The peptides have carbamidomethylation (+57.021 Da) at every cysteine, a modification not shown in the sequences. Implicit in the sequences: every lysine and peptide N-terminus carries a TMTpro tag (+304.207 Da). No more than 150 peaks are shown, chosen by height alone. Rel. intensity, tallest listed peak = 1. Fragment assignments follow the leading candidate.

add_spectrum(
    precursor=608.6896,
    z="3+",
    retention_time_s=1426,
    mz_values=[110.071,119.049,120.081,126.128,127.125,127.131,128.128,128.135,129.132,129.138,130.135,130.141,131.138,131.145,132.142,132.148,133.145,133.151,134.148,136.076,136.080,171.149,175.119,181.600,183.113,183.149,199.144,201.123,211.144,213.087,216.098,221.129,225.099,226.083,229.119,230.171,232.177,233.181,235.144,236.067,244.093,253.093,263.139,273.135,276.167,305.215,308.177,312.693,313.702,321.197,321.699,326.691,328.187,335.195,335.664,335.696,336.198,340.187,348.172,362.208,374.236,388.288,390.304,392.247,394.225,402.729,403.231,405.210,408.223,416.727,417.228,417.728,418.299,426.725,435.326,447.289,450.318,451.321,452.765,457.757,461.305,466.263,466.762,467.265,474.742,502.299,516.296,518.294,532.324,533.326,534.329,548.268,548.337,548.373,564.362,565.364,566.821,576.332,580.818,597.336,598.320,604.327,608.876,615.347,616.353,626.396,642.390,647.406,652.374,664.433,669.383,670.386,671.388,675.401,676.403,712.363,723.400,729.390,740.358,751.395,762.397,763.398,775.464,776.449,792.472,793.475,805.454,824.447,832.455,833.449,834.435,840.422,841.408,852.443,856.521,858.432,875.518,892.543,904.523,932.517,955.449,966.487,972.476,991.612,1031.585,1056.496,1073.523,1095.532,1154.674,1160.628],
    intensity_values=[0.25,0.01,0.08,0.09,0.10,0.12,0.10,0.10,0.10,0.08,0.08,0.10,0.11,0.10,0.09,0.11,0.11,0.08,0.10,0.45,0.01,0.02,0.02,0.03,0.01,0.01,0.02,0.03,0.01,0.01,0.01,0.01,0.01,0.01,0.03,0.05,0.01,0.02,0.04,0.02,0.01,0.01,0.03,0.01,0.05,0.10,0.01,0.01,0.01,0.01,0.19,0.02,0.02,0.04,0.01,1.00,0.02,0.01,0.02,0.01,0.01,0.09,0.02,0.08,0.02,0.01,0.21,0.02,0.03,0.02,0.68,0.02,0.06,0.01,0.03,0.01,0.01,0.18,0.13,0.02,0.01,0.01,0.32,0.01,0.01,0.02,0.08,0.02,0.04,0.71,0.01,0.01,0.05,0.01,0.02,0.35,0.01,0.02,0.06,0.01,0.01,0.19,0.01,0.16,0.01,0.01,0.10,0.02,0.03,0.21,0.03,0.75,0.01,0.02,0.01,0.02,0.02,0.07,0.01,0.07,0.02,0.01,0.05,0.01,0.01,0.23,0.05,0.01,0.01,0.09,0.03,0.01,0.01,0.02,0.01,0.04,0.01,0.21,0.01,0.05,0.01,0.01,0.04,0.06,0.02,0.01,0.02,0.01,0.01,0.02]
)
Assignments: y1 +K (451.321), y2 +N (565.364), y3 +V (664.433), y4 +E (793.475), y5 +V (892.543), y6 +V (991.612), y7 +Y (1154.674), b1 +I (418.299), b2 +D (533.326), b3 +H (670.386), b3 2+ (335.696), b4 +Y (833.449), b4 2+ (417.228), b5 +V (932.517), b5 2+ (466.762), b6 +V (1031.585), b6 2+ (516.296), b7 +E (1160.628), b7 2+ (580.818), y2-NH3 (548.337), y3-NH3 (647.406), y4-H2O (775.464), y4-NH3 (776.449), y5-NH3 (875.518), b3-H2O (652.374), b3-H2O 2+ (326.691), b4-H2O 2+ (408.223), b5-H2O 2+ (457.757), a1 (390.304), a3 (642.390), a4 (805.454), a5 (904.523), int. VV-CO (171.149), int. VV (199.144), int. VE-CO (201.123), int. DH-CO (225.099), int. VE (229.119), int. YV-CO (235.144), int. DH (253.093), int. YV (263.139), int. VVE (328.187), int. YVV (362.208), immonium H (110.071), immonium Y (136.076), intact tag (305.215), tag reporter (126.128), tag reporter (127.125), tag reporter (127.131), tag reporter (128.128), tag reporter (128.135), tag reporter (129.132), tag reporter (129.138), tag reporter (130.135), tag reporter (130.141), tag reporter (131.138), tag reporter (131.145), tag reporter (132.142), tag reporter (132.148), tag reporter (133.145), tag reporter (133.151), tag reporter (134.148), b3 2+ M+1 (336.198), b4 2+ M+1 (417.728), b5 2+ M+1 (467.265), b2 M+1 (534.329), b3 M+1 (671.388)
Assignment: IDHYVVEVNK (confidence 0.99)
PTMs: only the fixed ones
Theoretical neutral mass: 1823.0438 Da
Share of listed intensity explained: 77%
Backbone bonds with an ion: 9 of 9
Protein match: Rabenosyn-5 (Rbsn, Q80Y56)
Position in protein: 113-122
Residues the ladder does not order: none
Probable second peptide in the scan: SPDFTNENPLETR, 3+, precursor 608.64. Ions: y1 (175.119), y2 (276.167), y3 (405.210), y4 (518.294), b3 (604.327), y5 (615.347), y6 (729.390), b4 (751.395), b5 (852.443), y7 (858.432), b6 (966.487), y8 (972.476), y9 (1073.523), b7 (1095.532)

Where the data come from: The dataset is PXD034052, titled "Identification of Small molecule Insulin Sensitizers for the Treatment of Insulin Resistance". The biological source of the sample is Mus musculus. The sample: multiplex: pooled TMTpro-16plex channels of mixed experimental conditions. enzyme=trypsin. The mass spectrometer used was Orbitrap Eclipse, with HCD as the fragmentation method.